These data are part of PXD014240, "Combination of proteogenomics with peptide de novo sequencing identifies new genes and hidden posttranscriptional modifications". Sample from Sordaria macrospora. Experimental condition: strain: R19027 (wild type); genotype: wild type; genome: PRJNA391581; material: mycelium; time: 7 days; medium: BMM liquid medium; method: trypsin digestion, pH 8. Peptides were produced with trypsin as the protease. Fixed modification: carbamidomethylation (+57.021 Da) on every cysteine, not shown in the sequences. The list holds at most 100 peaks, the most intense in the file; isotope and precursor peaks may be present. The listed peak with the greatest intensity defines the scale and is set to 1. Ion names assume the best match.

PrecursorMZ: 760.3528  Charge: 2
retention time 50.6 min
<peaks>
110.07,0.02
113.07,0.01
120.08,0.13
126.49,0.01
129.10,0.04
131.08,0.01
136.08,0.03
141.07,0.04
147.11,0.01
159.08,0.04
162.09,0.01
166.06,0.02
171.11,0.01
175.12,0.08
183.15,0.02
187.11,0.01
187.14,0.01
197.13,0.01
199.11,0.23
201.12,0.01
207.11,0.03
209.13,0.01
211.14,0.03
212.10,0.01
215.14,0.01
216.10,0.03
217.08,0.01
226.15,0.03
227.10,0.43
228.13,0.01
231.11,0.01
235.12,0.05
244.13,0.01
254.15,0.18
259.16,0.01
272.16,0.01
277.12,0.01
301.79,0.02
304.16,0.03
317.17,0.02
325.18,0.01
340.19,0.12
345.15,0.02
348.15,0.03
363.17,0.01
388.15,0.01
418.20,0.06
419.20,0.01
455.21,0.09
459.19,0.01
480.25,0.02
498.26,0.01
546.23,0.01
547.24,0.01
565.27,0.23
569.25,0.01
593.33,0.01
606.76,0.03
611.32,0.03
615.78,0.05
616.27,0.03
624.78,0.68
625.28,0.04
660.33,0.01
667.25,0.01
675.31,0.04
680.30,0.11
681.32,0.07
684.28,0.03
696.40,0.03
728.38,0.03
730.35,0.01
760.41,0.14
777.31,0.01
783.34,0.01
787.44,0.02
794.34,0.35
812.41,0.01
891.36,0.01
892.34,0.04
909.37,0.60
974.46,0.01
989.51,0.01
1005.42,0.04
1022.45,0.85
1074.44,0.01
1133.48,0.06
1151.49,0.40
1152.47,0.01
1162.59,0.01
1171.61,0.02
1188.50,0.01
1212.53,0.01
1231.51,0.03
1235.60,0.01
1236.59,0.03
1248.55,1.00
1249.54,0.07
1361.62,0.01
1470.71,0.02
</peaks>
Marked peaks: y1 (175.12); y2 (304.16); y3 (418.20); y4 (565.27); y5 (680.30); y6 (794.34); y7 (909.37); y8 (1022.45); y9 (1151.49); y10 (1248.55); y10++ (624.78); y11++ (681.32); b2 (159.08); b3 (272.16); y7-H2O (891.36); y7-NH3 (892.34); y8-NH3 (1005.42); y9-H2O (1133.48); y10-NH3 (1231.51); y10-H2O++ (615.78); y10-NH3++ (616.27); b2-H2O (141.07); b3-H2O (254.15); b5-H2O (480.25); b6-H2O (593.33); a2 (131.08); internal LP-CO (183.15); internal TL-CO (187.14); internal TL-H2O (197.13); internal PE-CO (199.11); internal LP (211.14); internal TL (215.14); internal PE (227.10); internal LPE (340.19); internal PELD (455.21); internal PELDND (684.28); imm F (120.08); y10++ iso1 (625.28)
Peptide: GTLPELDNDFNER
Reliability: secure, 99%
Theoretical neutral mass: 1518.6951 Da | Precursor mass error: -2.6 ppm | Intensity explained: 84% | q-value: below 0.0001 | Protein match: Protein transport protein SEC24 (SMACR_03493, A0A8S8ZGI0) | Taxon: Sordaria macrospora